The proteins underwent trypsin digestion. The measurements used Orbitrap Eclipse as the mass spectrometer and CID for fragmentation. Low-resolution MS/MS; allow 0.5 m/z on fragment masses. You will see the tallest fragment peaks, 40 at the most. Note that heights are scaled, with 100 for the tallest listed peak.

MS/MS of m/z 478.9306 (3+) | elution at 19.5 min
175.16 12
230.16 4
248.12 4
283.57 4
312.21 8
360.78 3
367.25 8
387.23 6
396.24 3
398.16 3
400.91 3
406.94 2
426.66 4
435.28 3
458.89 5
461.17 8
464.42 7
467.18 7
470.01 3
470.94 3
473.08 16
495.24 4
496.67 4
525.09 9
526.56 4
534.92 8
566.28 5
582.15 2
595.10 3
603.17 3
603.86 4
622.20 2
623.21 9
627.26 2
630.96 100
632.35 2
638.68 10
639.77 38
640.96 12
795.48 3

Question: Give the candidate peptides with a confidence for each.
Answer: [TMT6plex]-HQAGPATRPDR
Match probability: 0.99

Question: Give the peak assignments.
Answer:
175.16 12 y(1)
230.16 4 n/a
248.12 4 b(2) 2+
283.57 4 n/a
312.21 8 b(4) 2+
360.78 3 b(5) 2+
367.25 8 b(1)
387.23 6 y(3)
396.24 3 b(6) 2+
398.16 3 n/a
400.91 3 n/a
406.94 2 y(7) 2+
426.66 4 n/a
435.28 3 y(8) 2+
458.89 5 n/a
461.17 8 n/a
464.42 7 n/a
467.18 7 a(2)
470.01 3 n/a
470.94 3 y(9) 2+
473.08 16 parent-H2O 3+
495.24 4 b(2)
496.67 4 n/a
525.09 9 b(8) 2+
526.56 4 n/a
534.92 8 y(10) 2+
566.28 5 b(3)
582.15 2 n/a
595.10 3 n/a
603.17 3 n/a
603.86 4 n/a
622.20 2 n/a
623.21 9 b(4)
627.26 2 y(5)-NH3
630.96 100 b(10) 2+
632.35 2 n/a
638.68 10 n/a
639.77 38 n/a
640.96 12 n/a
795.48 3 n/a

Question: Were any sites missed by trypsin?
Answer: None present.

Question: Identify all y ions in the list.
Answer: y1, y3, y7, y8, y9 and y10.

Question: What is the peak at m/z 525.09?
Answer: Identity of m/z 525.09: b(8) 2+ - the first 8 residues (HQAGPATR), charge 2+.